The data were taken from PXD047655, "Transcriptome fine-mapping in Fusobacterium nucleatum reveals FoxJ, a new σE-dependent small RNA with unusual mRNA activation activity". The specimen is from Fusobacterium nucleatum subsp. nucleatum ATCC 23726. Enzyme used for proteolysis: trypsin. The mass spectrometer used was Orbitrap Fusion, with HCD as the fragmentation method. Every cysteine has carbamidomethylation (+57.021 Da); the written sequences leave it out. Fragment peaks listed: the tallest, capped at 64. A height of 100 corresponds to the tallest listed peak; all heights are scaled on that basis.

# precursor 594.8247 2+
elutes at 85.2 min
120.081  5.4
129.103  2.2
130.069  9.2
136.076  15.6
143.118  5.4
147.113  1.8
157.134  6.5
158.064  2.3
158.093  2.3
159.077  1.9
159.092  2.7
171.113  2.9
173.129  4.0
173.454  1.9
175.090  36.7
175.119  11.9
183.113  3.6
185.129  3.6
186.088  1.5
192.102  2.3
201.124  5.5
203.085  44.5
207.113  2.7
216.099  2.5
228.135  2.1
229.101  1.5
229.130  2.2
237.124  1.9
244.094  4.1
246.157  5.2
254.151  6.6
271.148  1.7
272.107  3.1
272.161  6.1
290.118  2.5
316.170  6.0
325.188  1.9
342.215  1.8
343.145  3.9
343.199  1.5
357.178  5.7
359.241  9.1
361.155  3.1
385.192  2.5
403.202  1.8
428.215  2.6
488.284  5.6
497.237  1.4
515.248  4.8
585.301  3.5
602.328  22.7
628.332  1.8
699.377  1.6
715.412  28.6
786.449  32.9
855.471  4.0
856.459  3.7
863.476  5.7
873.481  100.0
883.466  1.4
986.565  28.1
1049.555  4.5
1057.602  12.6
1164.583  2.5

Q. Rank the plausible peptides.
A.
1) MAISALNEIAR	very strong

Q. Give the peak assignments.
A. 175.119 (y1) | 246.157 (y2) | 359.241 (y3) | 488.284 (y4) | 602.328 (y5) | 715.412 (y6) | 786.449 (y7) | 873.481 (y8) | 986.565 (y9) | 1057.602 (y10) | 203.085 (b2) | 316.170 (b3) | 403.202 (b4) | 158.093 (y1-NH3) | 229.130 (y2-NH3) | 342.215 (y3-NH3) | 585.301 (y5-NH3) | 855.471 (y8-H2O) | 856.459 (y8-NH3) | 385.192 (b4-H2O) | 175.090 (a2) | 157.134 (int. AI-CO) | 159.077 (int. SA) | 173.129 (int. IS-CO) | 183.113 (int. IS-H2O) | 185.129 (int. AI) | 201.124 (int. IS) | 216.099 (int. NE-CO) | 228.135 (int. LN) | 244.094 (int. NE) | 254.151 (int. AIS-H2O) | 272.161 (int. AIS) | 343.199 (int. AISA) | 357.178 (int. LNE) | 428.215 (int. ALNE)